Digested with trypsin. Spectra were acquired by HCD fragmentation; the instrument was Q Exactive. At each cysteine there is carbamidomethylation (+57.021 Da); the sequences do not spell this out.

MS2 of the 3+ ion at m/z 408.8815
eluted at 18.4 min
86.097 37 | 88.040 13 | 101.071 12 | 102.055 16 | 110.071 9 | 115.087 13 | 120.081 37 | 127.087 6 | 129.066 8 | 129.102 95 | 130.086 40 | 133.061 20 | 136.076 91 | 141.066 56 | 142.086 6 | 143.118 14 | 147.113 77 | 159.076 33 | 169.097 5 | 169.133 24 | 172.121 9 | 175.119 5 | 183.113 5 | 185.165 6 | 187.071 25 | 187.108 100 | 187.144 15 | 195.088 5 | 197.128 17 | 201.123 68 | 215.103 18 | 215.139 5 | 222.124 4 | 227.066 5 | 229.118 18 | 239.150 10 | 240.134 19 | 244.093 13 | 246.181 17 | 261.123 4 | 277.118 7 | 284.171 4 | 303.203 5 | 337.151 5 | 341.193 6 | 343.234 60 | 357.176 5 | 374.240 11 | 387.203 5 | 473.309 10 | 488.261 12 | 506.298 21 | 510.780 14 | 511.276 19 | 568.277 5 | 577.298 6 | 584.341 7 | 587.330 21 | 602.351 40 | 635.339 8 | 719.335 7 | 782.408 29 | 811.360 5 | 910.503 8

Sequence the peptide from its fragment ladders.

The precursor is at m/z 408.8815, its charge is 3+, and its neutral mass is 1223.623 Da.

Reading the y ions from the C-terminus, with water plus a proton (19.018) as the start:
y1 147.113: +128.095 = K
y2 246.181: +99.068 = V
y3 343.234: +97.053 = P
y4 506.298: +163.064 = Y
y5 635.339: +129.041 = E
y6 782.408: +147.069 = F
y7 910.503: +128.095 = K
Step from the final y ion to the whole peptide (MH+): 314.13 = a gap, perhaps Q + W

The b series is read from the N-terminus and starts from a proton (1.007):
b? 187.071: +186.064 = a gap, perhaps W, or A + D, or E + G
b? 719.335: +532.264 = a gap (residues unknown)

Across the two ladders, b 187.071 to the complement of y 910.503: 128.06 = Q

What the steps support is <186.064>QKFEYPVK; they leave the rest open.

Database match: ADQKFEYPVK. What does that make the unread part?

The gap of 186.064 is AD, calculated 186.064.
Total: 1223.619 Da calculated, 1223.623 Da from the precursor.

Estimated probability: 99%
Peaks accounted for: y1+ (147.113), y2+ (246.181), y3+ (343.234), y3++ (172.121), y4+ (506.298), y5+ (635.339), y6+ (782.408), y7+ (910.503), y9++ (577.298), b2+ (187.071), b6+ (719.335), y1-H2O+ (129.102), y1-NH3+ (130.086), y8-H2O++ (510.780), y8-NH3++ (511.276), a2+ (159.076), int(KFEY) (568.277), immonium D (88.040), immonium Q (101.071), immonium E (102.055), immonium F (120.081), immonium Y (136.076)